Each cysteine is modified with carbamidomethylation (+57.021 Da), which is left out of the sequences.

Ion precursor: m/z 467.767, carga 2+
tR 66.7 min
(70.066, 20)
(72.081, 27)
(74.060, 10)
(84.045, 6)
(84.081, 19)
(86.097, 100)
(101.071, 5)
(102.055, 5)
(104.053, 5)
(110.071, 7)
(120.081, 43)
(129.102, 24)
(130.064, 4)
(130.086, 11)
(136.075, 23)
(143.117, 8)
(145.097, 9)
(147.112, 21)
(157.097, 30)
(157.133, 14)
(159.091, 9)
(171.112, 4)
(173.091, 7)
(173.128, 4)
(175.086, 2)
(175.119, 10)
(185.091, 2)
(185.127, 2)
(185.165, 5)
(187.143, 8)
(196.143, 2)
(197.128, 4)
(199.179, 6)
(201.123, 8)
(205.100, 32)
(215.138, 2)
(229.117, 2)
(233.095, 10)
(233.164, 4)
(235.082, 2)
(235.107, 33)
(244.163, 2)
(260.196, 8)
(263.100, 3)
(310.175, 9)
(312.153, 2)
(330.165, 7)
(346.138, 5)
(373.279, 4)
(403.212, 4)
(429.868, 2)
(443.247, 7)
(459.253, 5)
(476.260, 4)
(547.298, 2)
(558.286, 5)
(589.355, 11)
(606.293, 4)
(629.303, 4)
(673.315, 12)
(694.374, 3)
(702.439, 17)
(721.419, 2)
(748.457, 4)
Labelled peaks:
a1 74.06
immonium E-H2O 84.05
immonium K-NH3 84.08
immonium L/I 86.10
immonium E 102.06
immonium M 104.05
y1-H2O 129.10
y1-NH3 130.09
y1 147.11
a2 205.10
b2 233.10
y2 260.20
int LSE-H2O 312.15
int LSE 330.17
y3 373.28
int LSEL 443.25
p-NH3++ 459.25
y5 589.36
y6 702.44
Peptide call: TMLSELIK (high)
Mods: none | Theoretical neutral mass: 933.5205 Da | Backbone bonds with an ion: 5 of 7 | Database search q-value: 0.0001 | Observed mass: 933.519 Da | Residues whose order the peaks leave open: T1-M2, S4-E5

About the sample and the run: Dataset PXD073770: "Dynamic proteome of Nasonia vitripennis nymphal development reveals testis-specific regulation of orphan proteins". Derived from Nasonia vitripennis. The sample was digested using trypsin. Data were collected on Q Exactive HF.